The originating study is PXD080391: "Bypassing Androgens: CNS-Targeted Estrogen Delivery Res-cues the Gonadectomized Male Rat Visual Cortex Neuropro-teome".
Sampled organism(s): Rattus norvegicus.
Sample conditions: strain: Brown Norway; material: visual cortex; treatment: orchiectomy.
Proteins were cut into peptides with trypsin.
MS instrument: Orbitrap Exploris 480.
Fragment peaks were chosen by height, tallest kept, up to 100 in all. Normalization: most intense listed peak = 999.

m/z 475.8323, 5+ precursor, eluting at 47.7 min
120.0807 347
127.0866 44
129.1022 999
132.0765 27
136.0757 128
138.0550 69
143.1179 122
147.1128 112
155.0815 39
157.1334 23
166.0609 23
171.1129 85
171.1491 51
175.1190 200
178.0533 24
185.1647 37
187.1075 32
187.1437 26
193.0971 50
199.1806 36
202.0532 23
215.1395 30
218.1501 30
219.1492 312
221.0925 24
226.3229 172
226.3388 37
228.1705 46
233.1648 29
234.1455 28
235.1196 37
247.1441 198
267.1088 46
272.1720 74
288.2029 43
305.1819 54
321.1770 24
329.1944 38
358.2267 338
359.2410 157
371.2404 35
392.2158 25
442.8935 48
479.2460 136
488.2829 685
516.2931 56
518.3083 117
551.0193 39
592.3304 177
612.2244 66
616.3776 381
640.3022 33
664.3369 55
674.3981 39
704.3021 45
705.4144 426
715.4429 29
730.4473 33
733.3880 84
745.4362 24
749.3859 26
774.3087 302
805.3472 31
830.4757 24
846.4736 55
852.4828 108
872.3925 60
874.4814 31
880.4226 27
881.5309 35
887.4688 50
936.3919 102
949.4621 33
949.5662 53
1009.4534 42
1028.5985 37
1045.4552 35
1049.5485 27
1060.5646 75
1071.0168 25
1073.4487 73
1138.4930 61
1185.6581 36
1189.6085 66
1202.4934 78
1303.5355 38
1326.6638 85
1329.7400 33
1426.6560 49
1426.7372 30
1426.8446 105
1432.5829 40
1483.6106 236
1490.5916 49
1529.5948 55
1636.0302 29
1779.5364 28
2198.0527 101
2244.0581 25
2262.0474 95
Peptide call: LGLM[+15.9949]RDDTMHETEDVKEAIR, 0.50; else LGLMRDDTM[+15.9949]HETEDVKEAIR, 0.45
The site of the modification is ambiguous.
Protein: Cytochrome b-c1 complex subunit 7 (Uqcrb, K3W4V0)
Measured neutral mass: 2374.125 Da
Ions assigned for the leading candidate:
175.1190: y(1)
288.2029: y(2)
359.2410: y(3)
488.2829: y(4)
616.3776: y(5)
715.4429: y(6)
358.2267: y(6)^2
830.4757: y(7)
1060.5646: y(9)
1189.6085: y(10)
1326.6638: y(11)
442.8935: y(11)^3
2262.0474: y(19)
171.1129: b(2)
2198.0527: y(19)-64
2244.0581: y(19)-18
143.1179: a(2)